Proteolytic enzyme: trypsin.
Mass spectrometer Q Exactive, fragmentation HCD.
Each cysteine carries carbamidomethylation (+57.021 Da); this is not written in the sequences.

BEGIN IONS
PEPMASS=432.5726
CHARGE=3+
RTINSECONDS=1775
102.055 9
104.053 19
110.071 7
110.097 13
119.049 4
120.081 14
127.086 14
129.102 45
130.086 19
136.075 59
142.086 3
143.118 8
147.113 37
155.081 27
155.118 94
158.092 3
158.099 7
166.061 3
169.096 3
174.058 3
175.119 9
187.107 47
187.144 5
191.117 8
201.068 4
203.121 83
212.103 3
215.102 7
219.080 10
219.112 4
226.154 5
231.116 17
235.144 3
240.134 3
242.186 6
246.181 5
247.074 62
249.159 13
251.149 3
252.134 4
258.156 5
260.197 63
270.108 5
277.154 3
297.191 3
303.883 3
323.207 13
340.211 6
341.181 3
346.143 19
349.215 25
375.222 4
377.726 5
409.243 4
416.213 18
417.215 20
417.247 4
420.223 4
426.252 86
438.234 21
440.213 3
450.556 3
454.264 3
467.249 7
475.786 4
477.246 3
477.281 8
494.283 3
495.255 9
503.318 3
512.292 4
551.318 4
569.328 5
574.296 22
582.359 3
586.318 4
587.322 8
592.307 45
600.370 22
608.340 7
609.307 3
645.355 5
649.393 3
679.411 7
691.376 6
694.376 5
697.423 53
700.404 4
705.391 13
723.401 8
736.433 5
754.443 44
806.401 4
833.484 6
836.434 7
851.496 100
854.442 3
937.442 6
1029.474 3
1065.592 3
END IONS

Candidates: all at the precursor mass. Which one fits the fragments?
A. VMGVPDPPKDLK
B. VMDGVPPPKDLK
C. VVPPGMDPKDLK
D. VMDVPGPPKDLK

The answer is D.

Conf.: secure
Annotation:
851.496  y8
426.252  y8²⁺
203.121  a2
260.197  y2
247.074  int(MD)
697.423  y6
187.107  int(DV-CO)
129.102  y1-H2O
592.307  int(PGPPKD)
754.443  y7
147.113  y1
155.081  int(PG)
349.215  y6²⁺
600.370  y5
438.234  int(PPKD)
346.143  b3
104.053  imm. M
130.086  y1-NH3
231.116  b2
127.086  int(PG-CO)
323.207  int(PPK)
219.080  int(MD-CO)
477.281  int(PGPPK)
215.102  int(DV)
679.411  y6-H2O
340.211  y6-H2O²⁺
833.484  y8-H2O
242.186  y2-H2O
226.154  int(PK)
377.726  y7²⁺
736.433  y7-H2O
417.247  y8-H2O²⁺
375.222  y3
252.134  int(PGP)
551.318  int(PPKDL)
475.786  y9²⁺
341.181  int(PKD)
582.359  y5-H2O
454.264  int(PKDL)
503.318  y4
1065.592  y10